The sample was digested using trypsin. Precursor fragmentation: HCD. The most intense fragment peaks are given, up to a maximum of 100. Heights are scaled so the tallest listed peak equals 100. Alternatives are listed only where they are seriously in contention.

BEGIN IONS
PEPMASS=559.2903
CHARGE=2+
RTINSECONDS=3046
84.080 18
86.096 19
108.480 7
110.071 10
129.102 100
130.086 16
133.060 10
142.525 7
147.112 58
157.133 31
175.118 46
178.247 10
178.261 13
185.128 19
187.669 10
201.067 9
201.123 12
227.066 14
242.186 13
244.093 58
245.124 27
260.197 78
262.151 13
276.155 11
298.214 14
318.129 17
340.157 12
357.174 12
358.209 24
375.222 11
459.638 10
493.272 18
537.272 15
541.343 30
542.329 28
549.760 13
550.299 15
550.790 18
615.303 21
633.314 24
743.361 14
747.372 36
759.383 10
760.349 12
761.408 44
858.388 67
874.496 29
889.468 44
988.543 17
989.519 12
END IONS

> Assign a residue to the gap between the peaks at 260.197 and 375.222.
Observed 115.025, residue mass 115.027, matched to aspartate (D).

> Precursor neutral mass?
Neutral mass = 2 × (m/z − 1.00728) = 1116.566 Da.

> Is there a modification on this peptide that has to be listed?
No, none to report.

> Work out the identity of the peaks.
147.11 -> y1 +K; 260.20 -> y2 +L; 375.22 -> y3 +D; 633.31 -> y5 +EE; 761.41 -> y6 +K; 874.50 -> y7 +I; 244.09 -> b2 +DQ; 357.17 -> b3 +I; 743.36 -> b6 +KEE; 858.39 -> b7 +D; 129.10 -> y1-H2O; 130.09 -> y1-NH3; 242.19 -> y2-H2O; 615.30 -> y5-H2O; 493.27 -> y8-NH3++; 227.07 -> b2-NH3; 340.16 -> b3-NH3; 84.08 -> imm. K-NH3; 86.10 -> imm. L/I

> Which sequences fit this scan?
{"DQIKEEDLK": "99%"}

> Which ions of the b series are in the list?
b2, b3, b6 and b7.

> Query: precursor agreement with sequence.
The calculated m/z equals 559.2904; accordingly, the error equals -0.2 ppm.

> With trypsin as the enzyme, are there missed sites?
1; cleavage was missed after K4.

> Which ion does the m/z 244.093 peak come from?
The signal at m/z 244.093 corresponds to b2, namely the first 2 residues (DQ), charge 1+.